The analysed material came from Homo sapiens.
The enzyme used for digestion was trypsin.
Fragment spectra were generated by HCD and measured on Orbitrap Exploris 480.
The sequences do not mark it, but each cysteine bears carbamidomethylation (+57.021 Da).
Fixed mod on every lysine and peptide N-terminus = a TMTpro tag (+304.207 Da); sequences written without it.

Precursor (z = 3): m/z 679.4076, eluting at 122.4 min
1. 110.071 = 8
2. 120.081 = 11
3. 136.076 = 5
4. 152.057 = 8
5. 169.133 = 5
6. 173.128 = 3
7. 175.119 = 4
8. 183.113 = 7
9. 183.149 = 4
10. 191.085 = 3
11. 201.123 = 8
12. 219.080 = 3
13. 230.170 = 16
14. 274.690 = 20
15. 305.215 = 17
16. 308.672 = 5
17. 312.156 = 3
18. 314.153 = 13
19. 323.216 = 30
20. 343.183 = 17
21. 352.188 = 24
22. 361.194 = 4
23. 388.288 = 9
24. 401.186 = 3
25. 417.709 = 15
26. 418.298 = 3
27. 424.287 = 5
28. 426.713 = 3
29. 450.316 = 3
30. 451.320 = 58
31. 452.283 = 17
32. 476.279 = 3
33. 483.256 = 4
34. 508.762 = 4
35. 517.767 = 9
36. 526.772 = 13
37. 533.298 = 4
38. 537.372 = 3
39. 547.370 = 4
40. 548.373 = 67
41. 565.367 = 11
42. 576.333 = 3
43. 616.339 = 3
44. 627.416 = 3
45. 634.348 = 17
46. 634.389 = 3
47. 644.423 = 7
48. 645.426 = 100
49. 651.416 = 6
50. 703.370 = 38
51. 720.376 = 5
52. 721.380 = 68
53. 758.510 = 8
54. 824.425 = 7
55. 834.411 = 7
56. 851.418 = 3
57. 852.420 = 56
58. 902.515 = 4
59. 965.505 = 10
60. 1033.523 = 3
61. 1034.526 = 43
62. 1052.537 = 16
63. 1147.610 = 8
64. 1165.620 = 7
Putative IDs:
- GNGTSMISLIIPPK (confident)
Mods: only the fixed ones
Chemical formula: C79[13C]14H160N18[15N]4O25S
Precursor error: +0.6 ppm
Backbone bonds with an ion: 12 of 13
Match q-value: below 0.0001
Measured neutral mass: 2035.201 Da
Order not fixed by the main ion series: G1-N2
Marked peaks:
173.13	internal IS-28
183.11	internal IS-18
191.09	internal SM-28
201.12	internal IS
219.08	internal SM
274.69	y2^2
305.22	whole tag
323.22	y3^2
451.32	y1
476.28	b2
533.30	b3
548.37	y2
616.34	b4-18
627.42	y3-18
634.35	b4
645.43	y3
703.37	b5-18
721.38	b5
758.51	y4
824.43	a6
834.41	b6-18
852.42	b6
965.51	b7
1034.53	b8-18
1052.54	b8
1147.61	b9-18
1165.62	b9